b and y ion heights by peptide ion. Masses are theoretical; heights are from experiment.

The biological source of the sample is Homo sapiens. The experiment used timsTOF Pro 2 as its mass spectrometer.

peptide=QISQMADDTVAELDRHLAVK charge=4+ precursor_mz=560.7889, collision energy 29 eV
242.150,641 b2
567.361,680 y5
576.330,765 y10^2
588.281,379 b5
625.864,1000 y11^2
676.388,745 y12^2
733.902,784 y13^2
791.415,758 y14^2
826.934,536 y15^2
1080.616,320 y9

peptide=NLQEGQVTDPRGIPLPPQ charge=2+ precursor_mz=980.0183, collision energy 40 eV
341.182,1000 y3
356.193,258 b3
485.235,379 b4
542.257,403 b5
551.319,653 y5
670.315,411 b6
769.384,286 b7
870.432,278 b8
974.578,347 y9
985.458,673 b9
1089.605,161 y10
1190.653,544 y11
1289.721,407 y12
1408.718,355 b13
1618.855,234 b15

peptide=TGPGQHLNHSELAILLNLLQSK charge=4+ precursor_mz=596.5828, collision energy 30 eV
256.129,1000 b3
351.711,935 y6^2
362.203,826 y3
475.287,681 y4
515.247,732 b10^2
588.372,652 y5
636.310,848 b12^2
671.829,870 b13^2
691.352,732 b7
702.414,855 y6
728.371,747 b14^2
784.913,696 b15^2
898.476,942 b17^2
928.583,486 y8
942.454,326 b9

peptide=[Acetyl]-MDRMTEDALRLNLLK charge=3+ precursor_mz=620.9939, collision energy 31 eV
260.197,328 y2
435.300,328 y7^2
445.186,281 b3
470.819,591 y8^2
487.324,444 y4
528.332,353 y9^2
576.227,281 b4
600.408,222 y5
631.287,387 b10^2
677.275,116 b5
744.850,712 b12^2
801.392,431 b13^2
806.317,159 b6
844.462,194 y14^2
857.934,1000 b14^2
869.593,188 y7
921.344,600 b7
992.381,34 b8

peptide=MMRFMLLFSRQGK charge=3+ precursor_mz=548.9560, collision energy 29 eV
361.701,948 y6^2
488.294,340 y4
566.258,398 b4
575.326,623 y5
657.338,896 b10^2
697.298,450 b5
722.394,738 y6
757.410,497 y12^2
810.382,1000 b6
835.478,450 y7
923.466,325 b7

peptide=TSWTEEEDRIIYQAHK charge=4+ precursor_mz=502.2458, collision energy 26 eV
355.209,458 y3
483.267,263 y4
514.804,558 y8^2
572.317,779 y9^2
636.838,1000 y10^2
646.331,321 y5
701.360,716 y11^2
759.415,305 y6
765.881,647 y12^2
816.405,511 y13^2

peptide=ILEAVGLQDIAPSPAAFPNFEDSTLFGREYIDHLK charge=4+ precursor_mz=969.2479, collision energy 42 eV
397.256,433 y3
696.429,303 b7
824.488,416 b8
1042.508,1000 y17^2
1052.599,814 b10
1091.034,506 y18^2
1123.636,478 b11
1164.568,348 y19^2
1200.087,281 y20^2
1235.605,478 y21^2
1284.132,551 y22^2
1307.721,466 b13
1376.174,668 y24^2